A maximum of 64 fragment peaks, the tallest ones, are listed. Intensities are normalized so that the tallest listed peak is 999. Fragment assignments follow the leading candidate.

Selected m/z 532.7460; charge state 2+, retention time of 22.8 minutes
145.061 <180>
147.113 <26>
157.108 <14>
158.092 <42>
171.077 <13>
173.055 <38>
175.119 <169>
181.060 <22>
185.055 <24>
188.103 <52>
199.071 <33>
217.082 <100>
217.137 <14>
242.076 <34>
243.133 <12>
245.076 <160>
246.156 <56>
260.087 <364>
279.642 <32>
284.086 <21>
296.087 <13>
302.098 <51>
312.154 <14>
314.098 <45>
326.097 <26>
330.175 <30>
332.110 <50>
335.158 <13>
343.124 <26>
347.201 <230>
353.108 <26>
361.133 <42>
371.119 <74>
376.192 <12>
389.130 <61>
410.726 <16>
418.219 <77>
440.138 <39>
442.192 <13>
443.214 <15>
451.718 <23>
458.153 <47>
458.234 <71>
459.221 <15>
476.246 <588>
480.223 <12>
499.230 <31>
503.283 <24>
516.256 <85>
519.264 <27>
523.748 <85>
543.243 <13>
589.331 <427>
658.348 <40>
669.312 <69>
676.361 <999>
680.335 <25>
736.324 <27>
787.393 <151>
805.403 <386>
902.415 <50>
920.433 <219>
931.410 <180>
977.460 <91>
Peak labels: 175.119 [y1 +R], 246.156 [y2 +A], 347.201 [y3 +T], 476.246 [y4 +E], 589.331 [y5 +I], 676.361 [y6 +S], 805.403 [y7 +E], 920.433 [y8 +D], 977.460 [y9 +G], 145.061 [b2 +SG], 260.087 [b3 +D], 389.130 [b4 +E], 157.108 [y1-H2O], 158.092 [y1-NH3], 330.175 [y3-NH3], 458.234 [y4-H2O], 459.221 [y4-NH3], 658.348 [y6-H2O], 787.393 [y7-H2O], 902.415 [y8-H2O], 451.718 [y8-H2O^2], 480.223 [y9-H2O^2], 242.076 [b3-H2O], 371.119 [b4-H2O], 458.153 [b5-H2O], 361.133 [a4], 173.055 [internal GD], 199.071 [internal ES-H2O], 217.082 [internal ES], 243.133 [internal IE], 245.076 [internal DE], 284.086 [internal GDE-H2O], 302.098 [internal GDE], 314.098 [internal DES-H2O], 332.110 [internal DES]
Best candidate: SGDESIETAR
Est. probability: 99%
Runners-up: nothing close
Mods: none | Theoretical neutral mass: 1063.4782 Da | Matched intensity: 83% | Backbone bonds with an ion: 9 of 9 | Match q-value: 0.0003 | Organism: Arabidopsis thaliana | Neutral mass: 1063.477 Da

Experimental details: Sample from Arabidopsis thaliana. Cleavage enzyme: trypsin.